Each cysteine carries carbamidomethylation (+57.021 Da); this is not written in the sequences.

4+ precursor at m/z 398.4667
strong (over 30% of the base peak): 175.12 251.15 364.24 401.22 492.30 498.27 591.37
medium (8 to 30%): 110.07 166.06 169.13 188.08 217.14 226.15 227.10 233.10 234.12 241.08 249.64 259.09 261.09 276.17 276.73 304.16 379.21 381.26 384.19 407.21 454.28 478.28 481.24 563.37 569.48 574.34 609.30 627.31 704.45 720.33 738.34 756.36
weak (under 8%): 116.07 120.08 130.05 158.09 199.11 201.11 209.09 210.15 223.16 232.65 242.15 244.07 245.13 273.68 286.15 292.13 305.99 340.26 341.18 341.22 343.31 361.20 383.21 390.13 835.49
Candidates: {"IHLQVLMEEPPER": "secure"}
Theoretical neutral mass: 1589.8236 Da
Precursor mass error: +8.9 ppm
Protein: Sodium channel regulatory subunit beta-2 (SCN2B, O60939)
Organism: Homo sapiens
Precursor neutral mass: 1589.838 Da
Peak assignments:
  110.07 immonium H
  158.09 y1-NH3
  175.12 y1
  199.11 EP-CO internal
  201.11 y3++
  209.09 EP-H2O internal
  217.14 LM-CO internal
  223.16 a2
  227.10 EP internal
  233.10 ME-CO internal
  241.08 EE-H2O internal
  242.15 LQ internal
  245.13 LM internal
  249.64 y4++
  251.15 b2
  259.09 EE internal
  261.09 ME internal
  286.15 y2-H2O
  304.16 y2
  341.22 LQV internal
  364.24 b3
  379.21 HLQ internal
  383.21 y3-H2O
  384.19 y3-NH3
  390.13 MEE internal
  401.22 y3
  478.28 HLQV internal
  481.24 y4-NH3
  492.30 b4
  498.27 y4
  563.37 a5
  574.34 b5-NH3
  591.37 b5
  609.30 y5-H2O
  627.31 y5
  704.45 b6
  738.34 y6-H2O
  756.36 y6
  835.49 b7

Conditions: Species: Homo sapiens. Enzyme used for proteolysis: trypsin. Fragmentation mode: HCD.